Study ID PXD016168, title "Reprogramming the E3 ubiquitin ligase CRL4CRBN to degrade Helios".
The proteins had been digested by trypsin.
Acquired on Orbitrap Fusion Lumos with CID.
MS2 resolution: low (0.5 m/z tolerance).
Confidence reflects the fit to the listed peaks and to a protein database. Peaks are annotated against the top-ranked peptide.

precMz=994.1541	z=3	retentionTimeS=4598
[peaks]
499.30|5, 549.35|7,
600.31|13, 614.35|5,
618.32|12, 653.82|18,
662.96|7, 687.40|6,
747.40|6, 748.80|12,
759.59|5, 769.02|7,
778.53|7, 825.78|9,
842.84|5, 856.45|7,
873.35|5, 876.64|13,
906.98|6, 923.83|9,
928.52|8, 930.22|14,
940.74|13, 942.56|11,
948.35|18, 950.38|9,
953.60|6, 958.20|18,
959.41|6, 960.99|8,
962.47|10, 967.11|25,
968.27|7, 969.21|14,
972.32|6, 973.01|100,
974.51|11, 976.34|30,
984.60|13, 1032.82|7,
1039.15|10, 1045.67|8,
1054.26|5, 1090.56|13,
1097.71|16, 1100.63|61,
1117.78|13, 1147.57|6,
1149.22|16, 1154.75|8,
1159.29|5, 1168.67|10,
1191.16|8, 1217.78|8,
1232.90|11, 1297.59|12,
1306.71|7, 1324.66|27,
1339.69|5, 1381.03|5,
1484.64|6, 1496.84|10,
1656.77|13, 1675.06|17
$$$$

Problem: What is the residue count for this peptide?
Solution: Number of residues: 24.

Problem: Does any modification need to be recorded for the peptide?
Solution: Yes. Reportable: a TMT 6/10/11-plex tag on the N-terminus, carbamidomethylation on C13 and oxidation on M19.

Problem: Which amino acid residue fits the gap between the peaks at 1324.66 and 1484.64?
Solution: The residue matching the gap of 159.98 is cysteine (C) with carbamidomethylation, residue mass 160.03.

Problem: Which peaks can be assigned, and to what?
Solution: 499.30 is y4 | 600.31 is y5 or b3 | 614.35 is y10 2+ | 662.96 is y11 2+ | 747.40 is y6 | 748.80 is b12 2+ | 778.53 is y13 2+ | 856.45 is b6 | 876.64 is y7 | 906.98 is y15 2+ | 942.56 is y16 2+ | 984.60 is b7 | 1090.56 is y9 | 1097.71 is b8 | 1117.78 is b18 2+ | 1168.67 is b9 | 1232.90 is b20-H2O 2+ | 1297.59 is b10 | 1306.71 is y11-H2O | 1324.66 is y11 | 1339.69 is b22 2+ | 1484.64 is y12 | 1496.84 is b12 | 1656.77 is b13

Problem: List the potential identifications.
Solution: (tmt)-LQEANAQLAEQAC(cam)PHDVEM(ox)TPVQR
How sure: very high, 99%

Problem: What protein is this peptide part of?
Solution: Lethal(2) giant larvae protein homolog 1 (LLGL1, Q15334), residues 685 to 708.